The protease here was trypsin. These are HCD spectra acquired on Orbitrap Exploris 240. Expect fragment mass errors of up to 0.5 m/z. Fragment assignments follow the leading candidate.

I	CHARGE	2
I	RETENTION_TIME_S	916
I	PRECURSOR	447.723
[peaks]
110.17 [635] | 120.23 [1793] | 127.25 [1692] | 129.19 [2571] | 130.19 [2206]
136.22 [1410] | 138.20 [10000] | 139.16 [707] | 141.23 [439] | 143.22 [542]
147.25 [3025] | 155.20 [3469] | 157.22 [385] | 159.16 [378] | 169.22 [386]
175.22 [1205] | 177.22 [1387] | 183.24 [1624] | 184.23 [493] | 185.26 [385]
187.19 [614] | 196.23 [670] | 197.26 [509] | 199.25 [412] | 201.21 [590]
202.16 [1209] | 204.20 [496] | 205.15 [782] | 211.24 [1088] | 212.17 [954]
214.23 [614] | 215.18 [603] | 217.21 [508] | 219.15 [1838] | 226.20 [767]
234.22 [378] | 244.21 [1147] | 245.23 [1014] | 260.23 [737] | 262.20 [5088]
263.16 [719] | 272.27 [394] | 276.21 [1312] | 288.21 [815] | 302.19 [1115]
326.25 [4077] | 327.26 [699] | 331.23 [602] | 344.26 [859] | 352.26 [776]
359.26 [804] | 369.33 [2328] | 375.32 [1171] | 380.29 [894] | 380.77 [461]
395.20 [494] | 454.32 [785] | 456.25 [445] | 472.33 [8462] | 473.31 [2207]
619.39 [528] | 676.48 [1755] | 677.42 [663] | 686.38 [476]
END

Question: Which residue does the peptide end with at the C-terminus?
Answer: K, that is, lysine.

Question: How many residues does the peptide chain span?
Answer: It has 8 residues.

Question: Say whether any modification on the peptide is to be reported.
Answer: Yes, report oxidation on M2.

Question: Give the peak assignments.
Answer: {"147.25": "y1 +K", "262.20": "y2 +D", "375.32": "y3 +L", "472.33": "y4 +P", "619.39": "y5 +F", "676.48": "y6 +G", "219.15": "b2 +AM[+15.9949]", "276.21": "b3 +G", "129.19": "y1-H2O", "244.21": "y2-H2O", "454.32": "y4-H2O", "201.21": "b2-H2O", "120.23": "imm(F)", "473.31": "y4 iso1", "677.42": "y6 iso1"}

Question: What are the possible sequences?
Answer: {"AM[+15.9949]GFPLDK": "99%"}

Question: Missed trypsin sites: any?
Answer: There are none.

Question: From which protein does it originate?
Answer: Hexamerin 70b (Hex70b, Q6J4Q1), residues 645 to 652.

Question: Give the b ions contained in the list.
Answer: b2 and b3.